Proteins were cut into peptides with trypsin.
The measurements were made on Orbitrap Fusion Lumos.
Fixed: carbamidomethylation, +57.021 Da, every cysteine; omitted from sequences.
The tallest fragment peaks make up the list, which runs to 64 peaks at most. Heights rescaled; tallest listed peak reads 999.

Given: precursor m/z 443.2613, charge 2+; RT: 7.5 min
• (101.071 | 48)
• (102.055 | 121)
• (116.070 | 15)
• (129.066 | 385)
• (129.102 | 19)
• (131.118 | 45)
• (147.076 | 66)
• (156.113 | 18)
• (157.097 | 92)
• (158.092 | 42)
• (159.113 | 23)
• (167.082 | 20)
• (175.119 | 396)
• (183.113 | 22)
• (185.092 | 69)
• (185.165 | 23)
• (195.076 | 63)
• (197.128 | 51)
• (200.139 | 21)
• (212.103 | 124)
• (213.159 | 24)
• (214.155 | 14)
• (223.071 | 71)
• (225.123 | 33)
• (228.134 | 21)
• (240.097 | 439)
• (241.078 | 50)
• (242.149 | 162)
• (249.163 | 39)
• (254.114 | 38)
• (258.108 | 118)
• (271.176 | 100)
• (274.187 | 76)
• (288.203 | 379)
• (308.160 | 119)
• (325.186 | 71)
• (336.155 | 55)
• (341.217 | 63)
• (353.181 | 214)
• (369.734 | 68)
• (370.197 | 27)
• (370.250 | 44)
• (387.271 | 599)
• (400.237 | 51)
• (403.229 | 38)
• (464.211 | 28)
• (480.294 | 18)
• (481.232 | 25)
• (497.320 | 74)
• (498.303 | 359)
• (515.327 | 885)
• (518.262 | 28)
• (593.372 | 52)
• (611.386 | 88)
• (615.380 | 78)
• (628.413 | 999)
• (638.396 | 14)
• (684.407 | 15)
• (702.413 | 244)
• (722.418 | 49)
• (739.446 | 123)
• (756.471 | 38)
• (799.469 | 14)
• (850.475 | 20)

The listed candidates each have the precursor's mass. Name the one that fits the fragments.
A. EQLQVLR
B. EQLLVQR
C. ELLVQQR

The answer is A.

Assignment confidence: 99%
Assigned peaks:
* 101.07 = immonium Q
* 102.06 = a1
* 158.09 = y1-NH3
* 175.12 = y1
* 185.17 = internal VL-CO
* 200.14 = internal QV-CO
* 213.16 = internal VL
* 214.16 = internal QL-CO
* 228.13 = internal QV
* 240.10 = b2-H2O
* 241.08 = b2-NH3
* 242.15 = internal QL
* 258.11 = b2
* 271.18 = y2-NH3
* 288.20 = y2
* 341.22 = internal LQV
* 353.18 = b3-H2O
* 387.27 = y3
* 497.32 = y4-H2O
* 498.30 = y4-NH3
* 515.33 = y4
* 611.39 = y5-NH3
* 628.41 = y5
* 739.45 = y6-NH3
* 756.47 = y6